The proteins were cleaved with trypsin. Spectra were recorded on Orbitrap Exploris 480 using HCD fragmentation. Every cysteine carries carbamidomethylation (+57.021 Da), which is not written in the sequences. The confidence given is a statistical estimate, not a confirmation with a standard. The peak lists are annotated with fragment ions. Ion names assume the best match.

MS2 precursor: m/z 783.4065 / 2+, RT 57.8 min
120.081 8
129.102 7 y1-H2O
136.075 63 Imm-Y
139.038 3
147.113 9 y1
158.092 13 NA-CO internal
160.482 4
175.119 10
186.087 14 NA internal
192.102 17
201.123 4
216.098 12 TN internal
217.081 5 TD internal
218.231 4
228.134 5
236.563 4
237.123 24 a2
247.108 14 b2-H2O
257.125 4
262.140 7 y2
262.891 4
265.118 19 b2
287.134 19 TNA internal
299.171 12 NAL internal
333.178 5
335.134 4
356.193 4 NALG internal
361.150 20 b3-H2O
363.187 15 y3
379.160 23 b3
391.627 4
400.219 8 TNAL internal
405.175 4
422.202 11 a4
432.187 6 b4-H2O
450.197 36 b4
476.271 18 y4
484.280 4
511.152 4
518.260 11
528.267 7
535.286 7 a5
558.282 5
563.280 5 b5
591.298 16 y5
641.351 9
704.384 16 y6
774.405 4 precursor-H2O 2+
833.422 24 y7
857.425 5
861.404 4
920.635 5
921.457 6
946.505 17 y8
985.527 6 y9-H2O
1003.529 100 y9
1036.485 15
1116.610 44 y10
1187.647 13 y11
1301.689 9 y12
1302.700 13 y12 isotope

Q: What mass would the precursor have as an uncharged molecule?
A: Multiplying (m/z − 1.00728) by 2 gives a neutral mass of 1564.798 Da.

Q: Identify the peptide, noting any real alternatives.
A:
1) YTNALGLELDLTDK	99%

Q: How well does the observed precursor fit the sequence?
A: The m/z calculates to 783.4065, so the error is 0.0 ppm.

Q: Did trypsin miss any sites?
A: Zero missed sites.